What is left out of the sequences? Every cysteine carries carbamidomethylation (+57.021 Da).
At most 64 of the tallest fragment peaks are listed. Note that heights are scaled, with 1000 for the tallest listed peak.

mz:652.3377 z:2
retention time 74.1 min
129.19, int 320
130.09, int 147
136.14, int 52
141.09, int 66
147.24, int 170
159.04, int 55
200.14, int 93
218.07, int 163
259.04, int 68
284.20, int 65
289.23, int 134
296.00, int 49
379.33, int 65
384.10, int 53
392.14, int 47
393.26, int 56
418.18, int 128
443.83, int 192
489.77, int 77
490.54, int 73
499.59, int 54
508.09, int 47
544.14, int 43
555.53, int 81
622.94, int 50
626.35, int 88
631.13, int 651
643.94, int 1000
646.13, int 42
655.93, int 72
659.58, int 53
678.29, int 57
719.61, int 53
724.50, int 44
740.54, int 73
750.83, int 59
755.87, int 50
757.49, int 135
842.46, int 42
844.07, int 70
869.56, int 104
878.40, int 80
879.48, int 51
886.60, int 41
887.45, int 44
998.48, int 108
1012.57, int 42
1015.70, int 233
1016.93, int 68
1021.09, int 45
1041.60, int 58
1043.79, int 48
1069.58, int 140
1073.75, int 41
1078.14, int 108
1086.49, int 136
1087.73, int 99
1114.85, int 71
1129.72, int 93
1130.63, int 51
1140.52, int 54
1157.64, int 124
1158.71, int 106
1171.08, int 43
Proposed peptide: (carb)-RILEAMEEAAK
Confidence in the match: 0.75
Runners-up: -
Observed mass: 1302.661 Da
Labelled peaks: 147.24 (y1), 218.07 (y2), 289.23 (y3), 418.18 (y4), 678.29 (y6), 878.40 (y8), 200.14 (b1), 555.53 (b4), 626.35 (b5), 757.49 (b6), 886.60 (b7), 443.83 (b7 2+), 1015.70 (b8), 1086.49 (b9), 1157.64 (b10), 129.19 (y1-H2O), 740.54 (b6-NH3), 869.56 (b7-NH3), 998.48 (b8-NH3), 1069.58 (b9-NH3), 1140.52 (b10-NH3), 879.48 (y8 iso1), 1158.71 (b10 iso1)

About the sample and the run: Species of origin: Methylorubrum extorquens PA1. The sample: strain: PA1; material: bacterial cells. The sample was digested using trypsin. Peptides were fragmented with HCD and the spectra were recorded on Orbitrap Fusion. Low-resolution MS/MS; allow 0.5 m/z on fragment masses.